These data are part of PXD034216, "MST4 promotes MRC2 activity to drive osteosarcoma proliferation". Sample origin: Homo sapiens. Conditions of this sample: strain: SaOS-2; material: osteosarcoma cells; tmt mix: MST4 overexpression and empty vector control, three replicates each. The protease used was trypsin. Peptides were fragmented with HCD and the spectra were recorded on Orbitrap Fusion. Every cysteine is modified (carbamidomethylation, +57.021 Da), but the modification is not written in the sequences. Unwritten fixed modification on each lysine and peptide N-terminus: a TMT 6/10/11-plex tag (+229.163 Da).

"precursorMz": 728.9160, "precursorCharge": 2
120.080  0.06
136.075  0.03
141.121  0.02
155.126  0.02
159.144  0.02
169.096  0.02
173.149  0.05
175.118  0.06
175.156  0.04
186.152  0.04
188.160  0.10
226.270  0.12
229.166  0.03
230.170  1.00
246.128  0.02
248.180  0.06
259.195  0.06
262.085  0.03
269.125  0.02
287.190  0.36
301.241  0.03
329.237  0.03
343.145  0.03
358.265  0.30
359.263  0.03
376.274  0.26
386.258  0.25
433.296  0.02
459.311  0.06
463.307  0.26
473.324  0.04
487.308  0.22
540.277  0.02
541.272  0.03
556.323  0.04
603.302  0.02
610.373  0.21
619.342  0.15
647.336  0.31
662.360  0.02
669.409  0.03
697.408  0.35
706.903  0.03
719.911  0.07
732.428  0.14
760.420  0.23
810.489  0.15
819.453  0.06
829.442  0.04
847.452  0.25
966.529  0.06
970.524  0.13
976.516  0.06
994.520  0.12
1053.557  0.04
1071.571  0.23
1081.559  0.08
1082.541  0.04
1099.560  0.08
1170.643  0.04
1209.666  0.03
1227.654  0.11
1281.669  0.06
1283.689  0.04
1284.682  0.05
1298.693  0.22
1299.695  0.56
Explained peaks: 376.27 y1 +K, 463.31 y2 +S, 610.37 y3 +F, 697.41 y4 +S, 810.49 y5 +L, 970.52 y6 +C, 1071.57 y7 +T, 1170.64 y8 +V, 287.19 b1 +G, 386.26 b2 +V, 487.31 b3 +T, 647.34 b4 +C, 760.42 b5 +L, 847.45 b6 +S, 994.52 b7 +F, 1081.56 b8 +S, 1053.56 y7-H2O, 829.44 b6-H2O, 976.52 b7-H2O, 259.20 a1, 358.27 a2, 459.31 a3, 619.34 a4, 732.43 a5, 819.45 a6, 966.53 a7, 719.91 prec-H2O²⁺, 262.09 TC internal, 120.08 imm(F), 230.17 intact tag
ID: GVTCLSFSK, probability 99%
Modified residues: only the fixed ones
Share of listed intensity explained: 72%
Protein: WD40 repeat-containing protein SMU1 (SMU1, Q2TAY7)
Location: 309-317
Protein's organism: Homo sapiens
Precursor neutral mass: 1455.817 Da
Order not fixed by the main ion series: none